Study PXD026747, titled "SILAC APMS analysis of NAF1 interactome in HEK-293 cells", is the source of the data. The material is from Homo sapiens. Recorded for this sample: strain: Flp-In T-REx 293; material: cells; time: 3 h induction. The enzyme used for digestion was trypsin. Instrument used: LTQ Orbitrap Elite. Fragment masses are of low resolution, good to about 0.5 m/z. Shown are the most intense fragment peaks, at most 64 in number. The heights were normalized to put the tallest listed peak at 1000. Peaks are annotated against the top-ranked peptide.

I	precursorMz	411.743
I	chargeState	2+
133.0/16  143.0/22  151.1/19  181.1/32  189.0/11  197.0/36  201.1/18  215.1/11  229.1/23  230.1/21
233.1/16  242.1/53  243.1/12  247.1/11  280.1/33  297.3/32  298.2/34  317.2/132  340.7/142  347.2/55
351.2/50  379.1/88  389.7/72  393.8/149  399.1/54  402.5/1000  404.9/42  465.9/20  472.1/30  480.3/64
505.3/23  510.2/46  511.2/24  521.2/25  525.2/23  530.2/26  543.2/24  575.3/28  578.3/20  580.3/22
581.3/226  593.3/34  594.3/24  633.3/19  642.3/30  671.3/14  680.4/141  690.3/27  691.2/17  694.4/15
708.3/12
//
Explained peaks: parent-18^2 = 402.5, y5 = 581.3, y6^2 = 340.7, y6 = 680.4, y4 = 480.3, b3 = 242.1, y3 = 351.2, y2 = 280.1, y1 = 181.1, b7 = 642.3, b5 = 472.1, b6 = 543.2, b6-18 = 525.2, b2 = 143.0
ID: AAVTEAVR[Label:13C(6)]
Conf.: 0.99
Molecular formula: C28[13C]6H61N11O12
Theoretical neutral mass: 821.4702 Da
Share of listed intensity explained: 60%
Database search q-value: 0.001
Observed mass: 821.471 Da
Order not shown by the fragments: none